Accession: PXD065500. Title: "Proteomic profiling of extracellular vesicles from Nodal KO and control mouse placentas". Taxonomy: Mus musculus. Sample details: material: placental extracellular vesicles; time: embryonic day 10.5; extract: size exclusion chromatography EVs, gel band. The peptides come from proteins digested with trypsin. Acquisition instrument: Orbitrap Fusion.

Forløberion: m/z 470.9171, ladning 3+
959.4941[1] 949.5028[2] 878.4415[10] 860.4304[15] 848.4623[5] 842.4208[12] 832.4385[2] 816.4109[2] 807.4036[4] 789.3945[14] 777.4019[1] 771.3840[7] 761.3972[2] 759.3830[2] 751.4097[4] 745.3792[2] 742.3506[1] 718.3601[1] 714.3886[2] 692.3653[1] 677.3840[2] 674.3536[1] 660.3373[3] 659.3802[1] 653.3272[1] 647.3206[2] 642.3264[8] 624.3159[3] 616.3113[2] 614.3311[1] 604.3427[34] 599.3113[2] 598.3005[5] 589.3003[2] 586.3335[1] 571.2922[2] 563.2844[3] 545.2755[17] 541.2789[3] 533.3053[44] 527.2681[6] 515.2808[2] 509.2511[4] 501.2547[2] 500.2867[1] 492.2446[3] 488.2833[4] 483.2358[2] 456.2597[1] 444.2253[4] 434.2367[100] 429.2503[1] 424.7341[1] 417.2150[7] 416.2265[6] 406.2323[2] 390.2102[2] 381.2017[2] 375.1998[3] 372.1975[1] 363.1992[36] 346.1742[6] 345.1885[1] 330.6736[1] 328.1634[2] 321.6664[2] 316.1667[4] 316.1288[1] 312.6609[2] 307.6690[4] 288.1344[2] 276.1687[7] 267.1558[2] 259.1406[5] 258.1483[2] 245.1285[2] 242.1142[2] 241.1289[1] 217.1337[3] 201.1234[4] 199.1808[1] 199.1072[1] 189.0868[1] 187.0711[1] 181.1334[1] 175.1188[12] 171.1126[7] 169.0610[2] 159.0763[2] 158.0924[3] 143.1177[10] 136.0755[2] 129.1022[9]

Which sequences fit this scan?
EGFKTPFAVASTR 99%

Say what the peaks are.
int AV-CO 143.1177, y1-NH3 158.0924, a2 159.0763, b2-H2O 169.0610, int AV 171.1126, y1 175.1188, b2 187.0711, int ST 189.0868, int TP 199.1072, int PF-CO 217.1337, int PF 245.1285, int VAS 258.1483, y2-NH3 259.1406, y5^2+ 267.1558, y2 276.1687, b3-H2O 316.1288, int PFA 316.1667, b6-H2O^2+ 321.6664, b6^2+ 330.6736, y3-H2O 345.1885, y3-NH3 346.1742, y3 363.1992, y4-H2O 416.2265, int TPFA 417.2150, y8^2+ 424.7341, y4 434.2367, b4-H2O 444.2253, y5 533.3053, b5-H2O 545.2755, b5 563.2844, y6-H2O 586.3335, y6 604.3427, b6-H2O 642.3264, b6 660.3373, y7 751.4097, b7-H2O 789.3945, b7 807.4036, y8 848.4623, b8-H2O 860.4304, b8 878.4415, y9 949.5028, b9-H2O 959.4941

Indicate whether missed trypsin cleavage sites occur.
The chain stayed uncut after K4, which makes 1.